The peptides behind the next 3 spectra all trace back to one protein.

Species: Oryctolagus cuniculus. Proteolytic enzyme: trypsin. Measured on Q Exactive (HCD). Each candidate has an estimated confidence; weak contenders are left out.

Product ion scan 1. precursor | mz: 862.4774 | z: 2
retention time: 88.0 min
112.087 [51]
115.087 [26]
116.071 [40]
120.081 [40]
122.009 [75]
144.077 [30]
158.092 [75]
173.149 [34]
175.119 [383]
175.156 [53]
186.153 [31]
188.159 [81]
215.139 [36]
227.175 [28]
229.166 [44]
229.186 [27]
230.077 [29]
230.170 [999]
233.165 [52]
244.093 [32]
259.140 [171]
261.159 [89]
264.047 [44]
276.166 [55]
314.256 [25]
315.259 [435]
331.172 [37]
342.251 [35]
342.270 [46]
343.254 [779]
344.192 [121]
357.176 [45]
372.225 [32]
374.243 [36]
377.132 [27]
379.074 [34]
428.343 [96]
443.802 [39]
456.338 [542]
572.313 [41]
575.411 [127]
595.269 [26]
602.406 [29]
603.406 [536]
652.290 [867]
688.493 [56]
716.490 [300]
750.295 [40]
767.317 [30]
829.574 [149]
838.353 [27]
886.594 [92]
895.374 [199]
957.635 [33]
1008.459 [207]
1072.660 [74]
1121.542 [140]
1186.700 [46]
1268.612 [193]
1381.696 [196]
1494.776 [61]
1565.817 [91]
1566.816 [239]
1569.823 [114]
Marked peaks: immonium R-NH3 at 112.087; immonium F at 120.081; y1-NH3 at 158.092; y1 at 175.119; IT internal at 215.139; LL internal at 227.175; DGG internal at 230.077; cleaved tag at 230.170; LF-CO internal at 233.165; GAD internal at 244.093; y2-NH3 at 259.140; LF internal at 261.159; GGC[Methylthio] internal at 264.047; y2 at 276.166; a1 at 315.259; b1 at 343.254; LGAD internal at 357.176; y3-NH3 at 372.225; LFL internal at 374.243; GGC[Methylthio]I internal at 377.132; DGGC[Methylthio] internal at 379.074; a2 at 428.343; b2 at 456.338; a3 at 575.411; y5 at 595.269; b3 at 603.406; y6 at 652.290; a4 at 688.493; b4 at 716.490; y7-NH3 at 750.295; y7 at 767.317; b5 at 829.574; y8 at 838.353; b6 at 886.594; y9 at 895.374; b7 at 957.635; y10 at 1008.459; b8 at 1072.660; y11 at 1121.542; b10 at 1186.700; y12 at 1268.612; y13 at 1381.696
Likeliest peptide: [TMT6plex]-LLFLLGADGGC[Methylthio]ITR (secure, 99%)

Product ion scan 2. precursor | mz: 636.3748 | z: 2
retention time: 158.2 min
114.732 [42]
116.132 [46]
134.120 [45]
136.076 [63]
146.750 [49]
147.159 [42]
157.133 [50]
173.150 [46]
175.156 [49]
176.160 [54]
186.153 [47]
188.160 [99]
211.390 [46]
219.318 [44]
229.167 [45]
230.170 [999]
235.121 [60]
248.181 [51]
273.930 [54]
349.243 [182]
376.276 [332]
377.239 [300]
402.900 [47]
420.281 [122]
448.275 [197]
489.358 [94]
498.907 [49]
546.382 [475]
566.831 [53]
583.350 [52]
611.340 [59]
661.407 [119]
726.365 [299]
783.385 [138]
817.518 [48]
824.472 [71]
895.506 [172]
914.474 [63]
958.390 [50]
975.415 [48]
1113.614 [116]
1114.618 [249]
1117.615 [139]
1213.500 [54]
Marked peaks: immonium Y at 136.076; cleaved tag at 230.170; a1 at 349.243; y1 at 376.276; b1 at 377.239; a2 at 420.281; b2 at 448.275; y2 at 489.358; y3 at 546.382; a3 at 583.350; b3 at 611.340; y4 at 661.407; b4 at 726.365; b5 at 783.385; y5 at 824.472; y6 at 895.506
Likeliest peptide: [TMT6plex]-FAYDGLK[TMT6plex] (secure, 99%)

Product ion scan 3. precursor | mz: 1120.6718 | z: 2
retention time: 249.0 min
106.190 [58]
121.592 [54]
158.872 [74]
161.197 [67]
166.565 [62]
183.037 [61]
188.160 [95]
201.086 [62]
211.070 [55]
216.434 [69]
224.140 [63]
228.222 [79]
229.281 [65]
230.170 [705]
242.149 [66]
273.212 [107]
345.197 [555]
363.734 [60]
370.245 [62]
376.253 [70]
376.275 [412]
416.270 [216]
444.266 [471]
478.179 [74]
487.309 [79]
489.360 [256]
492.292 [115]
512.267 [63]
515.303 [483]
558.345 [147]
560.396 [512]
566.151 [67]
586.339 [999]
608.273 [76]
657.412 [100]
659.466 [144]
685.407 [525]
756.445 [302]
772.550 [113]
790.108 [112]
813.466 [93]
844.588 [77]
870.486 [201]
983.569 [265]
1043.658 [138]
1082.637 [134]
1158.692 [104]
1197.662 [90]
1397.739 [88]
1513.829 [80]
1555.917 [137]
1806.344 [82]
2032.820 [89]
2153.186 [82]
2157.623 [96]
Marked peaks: AE internal at 201.086; cleaved tag at 230.170; VAA internal at 242.149; b1 at 345.197; y1 at 376.275; a2 at 416.270; b2 at 444.266; a3 at 487.309; y2 at 489.360; b3 at 515.303; a4 at 558.345; y3 at 560.396; b4 at 586.339; a5 at 657.412; y4 at 659.466; b5 at 685.407; b6 at 756.445; y5 at 772.550; b7 at 813.466; b8 at 870.486; b9 at 983.569; y8 at 1043.658; b10 at 1082.637; y9 at 1158.692; b11 at 1197.662; b13 at 1397.739; y14 at 1555.917
Likeliest peptide: [TMT6plex]-DVAAVAGGLVDAEALVALK[TMT6plex] (secure, 99%)

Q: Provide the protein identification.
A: NADH-ubiquinone oxidoreductase 75 kDa subunit, mitochondrial (NDUFS1, G1T359).

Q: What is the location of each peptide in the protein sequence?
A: FAYDGLK (292-298), DVAAVAGGLVDAEALVALK (337-355), LLFLLGADGGCITR (544-557).

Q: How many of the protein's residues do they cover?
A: 40 of 727 residues covered (6%).